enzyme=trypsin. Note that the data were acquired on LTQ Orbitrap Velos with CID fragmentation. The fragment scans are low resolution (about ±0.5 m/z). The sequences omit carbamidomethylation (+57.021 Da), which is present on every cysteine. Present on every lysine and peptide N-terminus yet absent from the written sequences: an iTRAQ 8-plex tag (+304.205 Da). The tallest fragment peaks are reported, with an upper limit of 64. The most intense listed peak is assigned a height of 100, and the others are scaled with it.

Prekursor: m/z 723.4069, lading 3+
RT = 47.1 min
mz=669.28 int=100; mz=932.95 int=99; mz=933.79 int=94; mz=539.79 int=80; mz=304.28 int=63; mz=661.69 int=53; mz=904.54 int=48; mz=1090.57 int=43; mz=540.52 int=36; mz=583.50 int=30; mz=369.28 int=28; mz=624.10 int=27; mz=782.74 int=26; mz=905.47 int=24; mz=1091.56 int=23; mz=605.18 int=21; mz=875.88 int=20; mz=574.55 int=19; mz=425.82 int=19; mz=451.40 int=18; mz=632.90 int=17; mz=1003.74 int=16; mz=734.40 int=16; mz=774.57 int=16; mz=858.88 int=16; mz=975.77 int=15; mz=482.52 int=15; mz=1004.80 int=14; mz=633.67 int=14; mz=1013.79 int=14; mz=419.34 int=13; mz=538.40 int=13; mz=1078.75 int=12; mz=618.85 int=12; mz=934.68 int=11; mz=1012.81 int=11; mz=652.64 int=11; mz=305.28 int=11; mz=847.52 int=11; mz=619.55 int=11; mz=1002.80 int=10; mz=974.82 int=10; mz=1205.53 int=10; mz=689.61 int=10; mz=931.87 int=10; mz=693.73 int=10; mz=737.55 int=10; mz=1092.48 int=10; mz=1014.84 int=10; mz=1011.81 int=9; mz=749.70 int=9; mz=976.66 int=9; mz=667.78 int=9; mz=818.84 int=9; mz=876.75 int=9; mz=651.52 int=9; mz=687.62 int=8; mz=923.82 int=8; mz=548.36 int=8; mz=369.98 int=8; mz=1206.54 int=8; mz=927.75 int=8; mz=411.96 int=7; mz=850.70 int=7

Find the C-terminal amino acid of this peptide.
R (arginine).

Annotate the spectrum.
304.28: y2 | 419.34: y3 | 734.40: y6 | 847.52: y7 | 904.54: y8 | 1090.57: y10 | 1205.53: y11 | 737.55: b1 | 850.70: b2 | 482.52: b3²⁺ | 1078.75: b4 | 539.79: b4²⁺ | 583.50: b5²⁺ | 661.69: b7²⁺ | 782.74: b9²⁺ | 875.88: b11²⁺ | 932.95: b12²⁺ | 652.64: b7-H2O²⁺ | 905.47: y8 isotope | 1091.56: y10 isotope | 1206.54: y11 isotope

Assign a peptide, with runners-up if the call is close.
KILDSVGIEADDER (very strong, 99%)

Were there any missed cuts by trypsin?
Missed cleavage count: 1; located after K1.